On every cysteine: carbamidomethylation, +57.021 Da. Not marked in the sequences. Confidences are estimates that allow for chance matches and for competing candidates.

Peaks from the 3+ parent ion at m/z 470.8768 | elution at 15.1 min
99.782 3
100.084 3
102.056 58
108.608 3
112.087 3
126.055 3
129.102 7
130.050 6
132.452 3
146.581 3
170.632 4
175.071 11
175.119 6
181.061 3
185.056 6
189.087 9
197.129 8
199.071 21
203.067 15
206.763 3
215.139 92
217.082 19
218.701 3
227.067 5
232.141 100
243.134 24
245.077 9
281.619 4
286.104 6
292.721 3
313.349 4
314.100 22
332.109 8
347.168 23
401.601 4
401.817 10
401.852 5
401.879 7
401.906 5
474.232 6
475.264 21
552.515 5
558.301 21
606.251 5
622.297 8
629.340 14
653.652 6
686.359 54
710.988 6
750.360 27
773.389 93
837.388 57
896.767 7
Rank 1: LEDSESGAM[+15.9949]KN[+0.9840]GR
Chance of being right: 99%
Formula: C54H91N17O25S; Error: -0.5 ppm; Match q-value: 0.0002; Observed mass: 1409.609 Da; Order taken from the database: L1-E2, D3-E5, G7-A8
Ion assignments:
175.12	y1+
232.14	y2+
347.17	y3+
475.26	y4+
622.30	y5+
750.36	y7+
837.39	y8+
243.13	b2+
558.30	y5-CH4SO+
629.34	y6-CH4SO+
686.36	y7-CH4SO+
773.39	y8-CH4SO+
215.14	a2+
175.07	internal-DS-CO
185.06	internal-DS-H2O
189.09	internal-SE-CO
199.07	internal-SE-H2O
203.07	internal-DS
217.08	internal-SE
227.07	internal-ED-H2O
245.08	internal-ED
314.10	internal-EDS-H2O
332.11	internal-EDS
102.06	imm. E
112.09	imm. R-NH3

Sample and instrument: Organism: Schistosoma mansoni. Experimental condition: material: esophageal fragment; time: adult, 45 days after mouse infection. The sample was digested using trypsin.